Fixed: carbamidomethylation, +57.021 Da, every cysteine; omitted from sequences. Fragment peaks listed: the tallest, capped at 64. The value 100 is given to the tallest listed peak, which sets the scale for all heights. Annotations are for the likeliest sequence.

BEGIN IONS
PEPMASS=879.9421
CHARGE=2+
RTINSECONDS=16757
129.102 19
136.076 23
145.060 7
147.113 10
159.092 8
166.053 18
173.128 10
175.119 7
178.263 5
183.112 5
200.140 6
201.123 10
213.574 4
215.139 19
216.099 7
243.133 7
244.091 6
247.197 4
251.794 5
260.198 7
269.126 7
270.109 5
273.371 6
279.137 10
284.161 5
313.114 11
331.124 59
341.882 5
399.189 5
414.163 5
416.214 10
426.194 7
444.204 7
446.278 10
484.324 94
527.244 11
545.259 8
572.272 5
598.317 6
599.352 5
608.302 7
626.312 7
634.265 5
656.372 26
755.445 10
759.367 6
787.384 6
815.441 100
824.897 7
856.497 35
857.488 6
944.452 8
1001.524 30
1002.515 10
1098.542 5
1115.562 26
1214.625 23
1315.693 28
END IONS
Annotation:
129.102 y1-H2O
145.060 b2
147.113 y1
159.092 immonium W
173.128 int TV-CO
183.112 int TV-H2O
201.123 int TV
215.139 int LT
216.099 b3
244.091 int GAD
260.198 y2
269.126 int PGN
313.114 b4-H2O
331.124 b4
416.214 a5
426.194 b5-H2O
444.204 b5
446.278 y3
527.244 b6-H2O
545.259 b6
626.312 b7-H2O
815.441 y7
944.452 b9
1001.524 y8
1098.542 b11
1115.562 y9
1214.625 y10
1315.693 y11
Possible identities:
1. SGADLTVNWPGNTWIK	confident, 99%
Formula: C80H119N21O24
Theoretical neutral mass: 1757.8737 Da
Precursor error: -2.3 ppm
Explained intensity: 57%
Cleavages seen: 12 of 15
Protein: Aminopeptidase (TRIADDRAFT_63983, B3S0G8)

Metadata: The sample under study is from Trichoplax sp. H2. Recorded for this sample: material: whole animals. Peptides were produced with trypsin as the protease. Spectra from Q Exactive, fragmentation method HCD.